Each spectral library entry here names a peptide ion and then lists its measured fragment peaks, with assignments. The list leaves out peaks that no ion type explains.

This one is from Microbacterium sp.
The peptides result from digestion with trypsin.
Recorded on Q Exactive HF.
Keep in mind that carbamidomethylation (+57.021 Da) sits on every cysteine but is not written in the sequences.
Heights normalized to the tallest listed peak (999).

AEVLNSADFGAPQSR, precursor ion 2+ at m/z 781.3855
173.092	369	a2
175.119	86	y1
201.087	987	b2
300.156	999	b3
470.238	105	y4-NH3
487.261	780	y4
558.299	113	y5
615.322	397	y6
762.389	612	y7
877.412	497	y8
948.447	299	y9
1035.492	527	y10
1132.500	94	y11-NH3
1149.529	895	y11
1262.606	310	y12
Probability correct: 99%

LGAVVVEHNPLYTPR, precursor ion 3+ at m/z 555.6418
136.076	65	imm(Y)
143.118	592	a2
171.113	999	b2
171.149	202	internal VV-CO
175.119	228	y1
199.143	88	internal VV
228.135	314	internal GAV
242.149	502	b3
249.099	67	internal EH-H2O
252.108	149	internal HN
255.145	59	y2-NH3
267.108	57	internal EH
270.182	70	internal AVV
272.171	158	y2
327.203	152	internal GAVV
366.176	51	internal VEH
373.219	161	y3
381.153	51	internal EHN
480.221	74	internal VEHN
536.283	213	y4
649.365	64	y5
746.421	738	y6
860.462	485	y7
997.527	204	y8
1126.561	174	y9
1225.634	147	y10
Probability correct: 99%